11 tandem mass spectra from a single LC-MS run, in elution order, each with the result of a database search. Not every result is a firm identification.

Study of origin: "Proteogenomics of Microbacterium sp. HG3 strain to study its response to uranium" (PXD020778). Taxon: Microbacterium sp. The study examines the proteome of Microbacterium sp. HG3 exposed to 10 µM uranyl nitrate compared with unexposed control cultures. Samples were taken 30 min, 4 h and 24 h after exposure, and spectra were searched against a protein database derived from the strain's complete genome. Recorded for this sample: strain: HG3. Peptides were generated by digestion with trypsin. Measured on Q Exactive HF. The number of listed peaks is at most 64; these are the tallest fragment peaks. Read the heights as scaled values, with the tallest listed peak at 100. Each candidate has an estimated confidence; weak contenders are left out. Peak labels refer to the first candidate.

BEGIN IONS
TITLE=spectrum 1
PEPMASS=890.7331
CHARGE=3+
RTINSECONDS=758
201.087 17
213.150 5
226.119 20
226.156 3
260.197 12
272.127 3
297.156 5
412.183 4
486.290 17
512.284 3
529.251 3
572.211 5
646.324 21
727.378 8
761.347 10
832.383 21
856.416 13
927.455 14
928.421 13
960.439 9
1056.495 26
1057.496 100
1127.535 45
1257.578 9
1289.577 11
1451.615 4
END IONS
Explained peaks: none
Sequence: unidentified

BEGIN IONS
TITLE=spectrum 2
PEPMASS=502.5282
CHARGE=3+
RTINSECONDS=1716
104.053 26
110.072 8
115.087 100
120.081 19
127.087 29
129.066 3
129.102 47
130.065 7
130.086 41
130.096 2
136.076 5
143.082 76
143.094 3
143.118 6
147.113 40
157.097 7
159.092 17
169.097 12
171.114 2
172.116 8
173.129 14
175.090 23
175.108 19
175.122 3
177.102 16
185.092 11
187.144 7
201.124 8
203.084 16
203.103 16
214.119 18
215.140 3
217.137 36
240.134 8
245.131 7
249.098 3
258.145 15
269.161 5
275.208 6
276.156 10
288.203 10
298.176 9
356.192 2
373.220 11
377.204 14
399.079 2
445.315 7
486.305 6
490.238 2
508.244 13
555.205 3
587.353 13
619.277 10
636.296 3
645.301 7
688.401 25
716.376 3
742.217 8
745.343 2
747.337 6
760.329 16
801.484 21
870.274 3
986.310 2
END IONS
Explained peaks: none
Sequence: unidentified

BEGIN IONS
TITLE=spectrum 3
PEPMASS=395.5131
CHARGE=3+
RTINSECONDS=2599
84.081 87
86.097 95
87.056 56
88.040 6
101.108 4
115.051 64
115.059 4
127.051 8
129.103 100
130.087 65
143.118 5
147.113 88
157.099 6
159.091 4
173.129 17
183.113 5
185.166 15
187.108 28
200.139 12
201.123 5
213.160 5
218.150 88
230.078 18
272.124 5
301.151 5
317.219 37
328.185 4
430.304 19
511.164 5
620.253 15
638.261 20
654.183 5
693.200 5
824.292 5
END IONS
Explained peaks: none
Sequence: none found

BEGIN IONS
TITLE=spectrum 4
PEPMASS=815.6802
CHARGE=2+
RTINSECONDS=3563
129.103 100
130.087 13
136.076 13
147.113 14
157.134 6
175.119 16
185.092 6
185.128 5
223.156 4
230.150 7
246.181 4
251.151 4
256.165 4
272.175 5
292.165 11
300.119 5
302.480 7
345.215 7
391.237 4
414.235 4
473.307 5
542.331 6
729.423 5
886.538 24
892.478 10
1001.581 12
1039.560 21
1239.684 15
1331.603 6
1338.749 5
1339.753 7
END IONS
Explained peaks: none
Sequence: unassigned

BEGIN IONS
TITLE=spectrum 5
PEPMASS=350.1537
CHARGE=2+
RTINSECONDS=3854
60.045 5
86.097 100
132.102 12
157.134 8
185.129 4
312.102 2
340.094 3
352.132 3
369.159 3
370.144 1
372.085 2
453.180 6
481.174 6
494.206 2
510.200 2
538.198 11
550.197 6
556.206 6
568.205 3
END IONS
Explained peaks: none
Sequence: no confident match

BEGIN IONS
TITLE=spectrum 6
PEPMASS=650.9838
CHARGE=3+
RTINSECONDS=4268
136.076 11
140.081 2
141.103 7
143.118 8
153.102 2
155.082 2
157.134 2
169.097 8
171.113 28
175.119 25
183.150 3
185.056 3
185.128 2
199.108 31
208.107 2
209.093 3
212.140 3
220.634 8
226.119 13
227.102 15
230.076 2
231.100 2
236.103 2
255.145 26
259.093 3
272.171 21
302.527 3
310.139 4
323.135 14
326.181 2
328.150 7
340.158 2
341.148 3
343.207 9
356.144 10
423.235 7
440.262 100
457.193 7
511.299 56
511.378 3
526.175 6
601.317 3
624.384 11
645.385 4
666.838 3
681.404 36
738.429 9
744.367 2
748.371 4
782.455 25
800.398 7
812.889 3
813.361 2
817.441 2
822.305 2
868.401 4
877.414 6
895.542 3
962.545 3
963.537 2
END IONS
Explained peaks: none
Sequence: not identified

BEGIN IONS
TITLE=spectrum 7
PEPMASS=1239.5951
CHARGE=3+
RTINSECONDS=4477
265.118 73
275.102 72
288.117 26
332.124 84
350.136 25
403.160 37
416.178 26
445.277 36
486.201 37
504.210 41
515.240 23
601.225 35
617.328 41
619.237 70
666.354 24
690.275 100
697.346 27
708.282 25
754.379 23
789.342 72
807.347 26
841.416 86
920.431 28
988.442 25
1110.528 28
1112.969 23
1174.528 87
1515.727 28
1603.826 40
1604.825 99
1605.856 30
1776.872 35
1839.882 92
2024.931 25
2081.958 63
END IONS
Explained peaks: none
Sequence: none found

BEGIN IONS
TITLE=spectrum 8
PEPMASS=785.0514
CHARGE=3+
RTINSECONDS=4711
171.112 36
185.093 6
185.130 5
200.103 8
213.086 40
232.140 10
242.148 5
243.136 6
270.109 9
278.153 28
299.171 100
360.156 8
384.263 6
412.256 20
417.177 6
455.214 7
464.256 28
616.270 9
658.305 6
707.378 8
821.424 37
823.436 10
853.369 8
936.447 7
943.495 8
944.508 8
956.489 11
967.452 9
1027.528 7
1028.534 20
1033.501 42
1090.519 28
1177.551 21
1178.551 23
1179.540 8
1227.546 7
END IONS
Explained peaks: none
Sequence: no reliable match

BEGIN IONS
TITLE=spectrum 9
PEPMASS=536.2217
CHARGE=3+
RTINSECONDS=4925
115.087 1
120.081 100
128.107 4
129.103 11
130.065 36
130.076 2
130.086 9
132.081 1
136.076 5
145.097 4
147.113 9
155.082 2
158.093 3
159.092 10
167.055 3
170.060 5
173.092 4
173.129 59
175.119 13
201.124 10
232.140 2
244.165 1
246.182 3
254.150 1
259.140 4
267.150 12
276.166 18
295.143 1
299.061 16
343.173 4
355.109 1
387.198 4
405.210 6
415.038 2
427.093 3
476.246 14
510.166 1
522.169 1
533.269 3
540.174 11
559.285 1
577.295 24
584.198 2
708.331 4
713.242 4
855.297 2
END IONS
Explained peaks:
175.119: y1
276.166: y2
405.210: y3
158.093: y1-NH3
259.140: y2-NH3
387.198: y3-H2O
343.173: internal DAR
120.081: imm(F)
Sequence: [Gln->pyro-Glu]-QFDARSC[Carbamidomethyl]C[Carbamidomethyl]GHETR, probability 40%

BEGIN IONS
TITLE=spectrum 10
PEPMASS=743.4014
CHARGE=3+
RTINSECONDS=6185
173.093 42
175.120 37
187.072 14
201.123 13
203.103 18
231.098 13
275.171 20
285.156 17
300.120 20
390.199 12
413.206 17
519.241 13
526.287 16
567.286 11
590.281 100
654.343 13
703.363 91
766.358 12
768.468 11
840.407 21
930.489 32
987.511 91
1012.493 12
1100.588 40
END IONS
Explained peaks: none
Sequence: no peptide assigned

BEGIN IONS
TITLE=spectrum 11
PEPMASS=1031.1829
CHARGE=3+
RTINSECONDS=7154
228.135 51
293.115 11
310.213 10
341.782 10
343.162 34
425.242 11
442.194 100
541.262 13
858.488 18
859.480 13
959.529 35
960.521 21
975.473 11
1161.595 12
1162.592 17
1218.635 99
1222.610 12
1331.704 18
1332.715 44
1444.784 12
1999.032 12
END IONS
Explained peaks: none
Sequence: no reliable match
Seems to contain ions of: GVADPTGADPLVEYEMLLGMATGQAEAVRK, charge 3, m/z 1030.52; its peaks: b3 228.135, b4 343.162, b6 541.262, y9 959.529, y13 1331.704